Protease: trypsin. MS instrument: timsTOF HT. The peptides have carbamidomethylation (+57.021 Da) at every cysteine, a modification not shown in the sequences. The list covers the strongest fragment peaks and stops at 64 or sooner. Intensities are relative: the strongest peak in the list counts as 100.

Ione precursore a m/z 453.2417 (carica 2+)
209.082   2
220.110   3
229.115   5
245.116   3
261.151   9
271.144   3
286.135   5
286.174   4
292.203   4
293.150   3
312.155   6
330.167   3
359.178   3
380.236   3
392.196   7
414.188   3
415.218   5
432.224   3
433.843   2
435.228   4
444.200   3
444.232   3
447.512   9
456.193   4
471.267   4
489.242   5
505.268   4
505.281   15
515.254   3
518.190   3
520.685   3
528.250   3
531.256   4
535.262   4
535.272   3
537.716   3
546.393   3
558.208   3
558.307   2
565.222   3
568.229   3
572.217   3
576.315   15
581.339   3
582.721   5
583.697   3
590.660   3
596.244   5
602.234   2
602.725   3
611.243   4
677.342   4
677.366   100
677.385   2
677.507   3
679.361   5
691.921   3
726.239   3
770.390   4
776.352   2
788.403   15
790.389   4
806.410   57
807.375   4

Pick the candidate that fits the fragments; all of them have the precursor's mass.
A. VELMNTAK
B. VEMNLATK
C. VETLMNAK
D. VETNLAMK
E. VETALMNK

Option: E; peptide: VETALMNK.

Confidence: 0.99
Peak labels:
229.115,b2
261.151,y2
286.174,internal TAL
312.155,b3-H2O
330.167,b3
359.178,internal LMN
392.196,y3
415.218,internal ETAL
444.232,p-H2O++
505.281,y4
576.315,y5
677.366,y6
788.403,y7-H2O
806.410,y7